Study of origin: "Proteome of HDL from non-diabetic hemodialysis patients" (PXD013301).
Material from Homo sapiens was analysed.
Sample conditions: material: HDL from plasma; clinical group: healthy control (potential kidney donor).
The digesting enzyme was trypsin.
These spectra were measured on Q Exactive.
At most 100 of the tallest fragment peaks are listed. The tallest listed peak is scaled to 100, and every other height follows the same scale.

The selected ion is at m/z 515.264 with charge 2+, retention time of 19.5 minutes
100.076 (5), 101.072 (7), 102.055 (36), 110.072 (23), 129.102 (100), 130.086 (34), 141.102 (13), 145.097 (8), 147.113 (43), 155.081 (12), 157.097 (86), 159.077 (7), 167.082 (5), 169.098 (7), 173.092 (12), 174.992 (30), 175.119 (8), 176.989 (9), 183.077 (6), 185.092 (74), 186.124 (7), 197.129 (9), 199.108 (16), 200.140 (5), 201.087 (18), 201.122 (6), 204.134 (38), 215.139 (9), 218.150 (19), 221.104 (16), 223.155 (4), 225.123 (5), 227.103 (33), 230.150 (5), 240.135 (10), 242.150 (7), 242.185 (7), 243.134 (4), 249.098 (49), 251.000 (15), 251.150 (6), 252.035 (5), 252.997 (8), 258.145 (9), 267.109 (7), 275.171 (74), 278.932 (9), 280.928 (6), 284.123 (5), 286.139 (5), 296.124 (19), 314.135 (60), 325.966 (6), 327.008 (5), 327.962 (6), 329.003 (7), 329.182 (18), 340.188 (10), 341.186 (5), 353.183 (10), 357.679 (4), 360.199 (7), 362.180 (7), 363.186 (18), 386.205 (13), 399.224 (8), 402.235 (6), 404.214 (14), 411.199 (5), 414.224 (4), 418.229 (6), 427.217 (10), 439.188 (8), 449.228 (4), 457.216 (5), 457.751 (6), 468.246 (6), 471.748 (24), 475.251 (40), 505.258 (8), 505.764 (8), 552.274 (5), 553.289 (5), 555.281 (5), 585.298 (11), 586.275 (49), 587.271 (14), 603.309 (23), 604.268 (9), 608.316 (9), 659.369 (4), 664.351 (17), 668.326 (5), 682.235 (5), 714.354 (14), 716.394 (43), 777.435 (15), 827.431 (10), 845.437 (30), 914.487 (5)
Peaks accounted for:
Q immonium	101.072
E immonium	102.055
y1-H2O	129.102
y1-NH3	130.086
y1	147.113
a2	157.097
b2-H2O	167.082
b2	185.092
y2-H2O	200.140
y2-NH3	201.122
y2	218.150
a3	286.139
b3-H2O	296.124
b3	314.135
int(PEL)	340.188
y3-H2O	386.205
a4	399.224
y3	404.214
b4	427.217
int(PELQ)	468.246
y8^2	471.748
y4	475.251
b5	555.281
y5-H2O	585.298
y5	603.309
y6	716.394
y7-H2O	827.431
y7	845.437
Candidate peptides:
* SPELQAE[+57.0215]AK - medium, 75%